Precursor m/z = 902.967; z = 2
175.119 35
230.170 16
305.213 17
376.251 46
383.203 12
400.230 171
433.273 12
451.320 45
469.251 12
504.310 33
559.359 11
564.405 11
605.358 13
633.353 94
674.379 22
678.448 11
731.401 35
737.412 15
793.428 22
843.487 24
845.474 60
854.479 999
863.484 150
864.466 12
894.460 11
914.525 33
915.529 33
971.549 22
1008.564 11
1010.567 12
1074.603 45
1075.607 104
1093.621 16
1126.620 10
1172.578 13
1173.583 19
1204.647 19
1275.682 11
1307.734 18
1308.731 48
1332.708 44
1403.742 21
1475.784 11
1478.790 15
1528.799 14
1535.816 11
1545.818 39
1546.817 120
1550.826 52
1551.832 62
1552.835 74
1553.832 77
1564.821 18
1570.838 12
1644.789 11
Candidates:
1. [TMTpro]-AGAEPLAGPGIS[Phospho]PGAR [99%]
PTMs: a TMTpro tag on the N-terminus and phosphorylation on S12
Calculated monoisotopic mass: 1803.9205 Da
Bond coverage: 9 of 15
Protein match: Adenomatous polyposis coli protein 2 (APC2, O95996)
Protein positions: 1011-1026
Measured neutral mass: 1803.919 Da
Order taken from the database: P5-L6, P9-S12, P13-A15
Assignments: 175.119 is y1, 400.230 is y4, 1172.578 is y12, 376.251 is b1, 433.273 is b2, 504.310 is b3, 633.353 is b4, 843.487 is b6, 914.525 is b7, 971.549 is b8, 383.203 is y4-NH3, 469.251 is y5-H3PO4, 793.428 is y9-H3PO4, 864.466 is y10-H3PO4, 1074.603 is y12-H3PO4, 1307.734 is b12-H3PO4, 605.358 is a4, 894.460 is precursor-NH3^2, 305.213 is cleaved tag, 915.529 is b7 M+1

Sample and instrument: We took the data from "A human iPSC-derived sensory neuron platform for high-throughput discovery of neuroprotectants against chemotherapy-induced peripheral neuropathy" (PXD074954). Organism(s): Homo sapiens. Experimental condition: run type: fraction series; extract: Fe-NTA phosphopeptide enrichment; fraction: 23. Digestion enzyme: trypsin. The instrument in this experiment was Orbitrap Ascend; ions were fragmented by HCD.